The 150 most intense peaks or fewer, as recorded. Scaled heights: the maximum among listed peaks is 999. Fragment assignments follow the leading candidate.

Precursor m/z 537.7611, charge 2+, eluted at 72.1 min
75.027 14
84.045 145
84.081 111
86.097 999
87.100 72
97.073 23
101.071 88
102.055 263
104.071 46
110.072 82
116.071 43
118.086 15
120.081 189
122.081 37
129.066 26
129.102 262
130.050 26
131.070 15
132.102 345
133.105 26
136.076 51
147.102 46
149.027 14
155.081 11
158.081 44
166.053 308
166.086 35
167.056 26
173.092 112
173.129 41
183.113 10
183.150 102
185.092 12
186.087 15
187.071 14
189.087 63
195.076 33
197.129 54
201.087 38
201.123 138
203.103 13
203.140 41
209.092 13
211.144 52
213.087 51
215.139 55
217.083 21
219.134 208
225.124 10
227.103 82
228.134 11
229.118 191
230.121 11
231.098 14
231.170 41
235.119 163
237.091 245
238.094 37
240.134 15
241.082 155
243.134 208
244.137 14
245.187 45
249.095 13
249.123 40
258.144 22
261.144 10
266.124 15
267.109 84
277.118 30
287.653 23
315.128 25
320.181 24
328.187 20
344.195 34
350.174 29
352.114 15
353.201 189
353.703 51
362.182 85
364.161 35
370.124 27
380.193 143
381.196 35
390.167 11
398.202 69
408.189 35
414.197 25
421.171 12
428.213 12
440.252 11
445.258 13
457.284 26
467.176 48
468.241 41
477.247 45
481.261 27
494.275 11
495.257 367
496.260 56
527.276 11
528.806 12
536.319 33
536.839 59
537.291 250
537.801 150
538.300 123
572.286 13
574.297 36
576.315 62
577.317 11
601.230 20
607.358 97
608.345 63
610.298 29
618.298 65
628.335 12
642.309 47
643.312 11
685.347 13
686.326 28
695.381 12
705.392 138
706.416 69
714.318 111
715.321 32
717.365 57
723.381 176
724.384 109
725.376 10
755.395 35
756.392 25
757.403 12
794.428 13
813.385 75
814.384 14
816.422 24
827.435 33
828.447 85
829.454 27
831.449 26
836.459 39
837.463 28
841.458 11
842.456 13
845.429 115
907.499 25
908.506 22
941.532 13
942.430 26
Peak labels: 132.102 y1 +L, 261.144 y2 +E, 398.202 y3 +H, 495.257 y4 +P, 608.345 y5 +L, 705.392 y6 +P, 353.201 y6²⁺, 241.082 b2 +[Gln->pyro-Glu]-QE, 370.124 b3 +E, 467.176 b4 +P, 243.134 y2-H2O, 380.193 y3-H2O, 477.247 y4-H2O, 344.195 y6-H2O²⁺, 816.422 y7-H2O, 352.114 b3-H2O, 84.045 a1, 213.087 a2, 364.161 int(PHE), 445.258 int(PLPH), 574.297 int(PLPHE), 86.097 immonium L/I, 101.071 immonium Q, 102.055 immonium E, 110.072 immonium H, 87.100 immonium L/I M+1, 133.105 y1 M+1, 244.137 y2-H2O M+1, 353.703 y6²⁺ M+1, 381.196 y3-H2O M+1, 496.260 y4 M+1
Candidate peptides:
1) [Gln->pyro-Glu]-QEEPLPHEL | very high, 99%
Mods: cyclisation to pyroglutamate on the N-terminus
Calculated mass: 1073.5029 Da
Explained intensity: 39%
Bond coverage: 7 of 8
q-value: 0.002
Source protein: Germinal-center associated nuclear protein (MCM3AP, O60318)
Neutral mass: 1073.508 Da
Likely interfering peptide: HEIPVFIAM[Oxidation] (2+, m/z 536.78): 166.053 y1, 237.091 y2, 267.109 b2, 350.174 y3, 576.315 b5, 723.381 b6, 907.499 b8

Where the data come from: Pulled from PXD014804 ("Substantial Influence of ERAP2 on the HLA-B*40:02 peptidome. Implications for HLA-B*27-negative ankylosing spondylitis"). Sample source (organism): Homo sapiens. Sample details: strain: HMy2.C1R transfected with HLA-B*40:02; material: B lymphoblastoid cells; extract: HLA class I-bound peptides (W6/32 immunoaffinity, acid elution). Digestion enzyme: none used. Fragmentation: HCD; instrument: Q Exactive.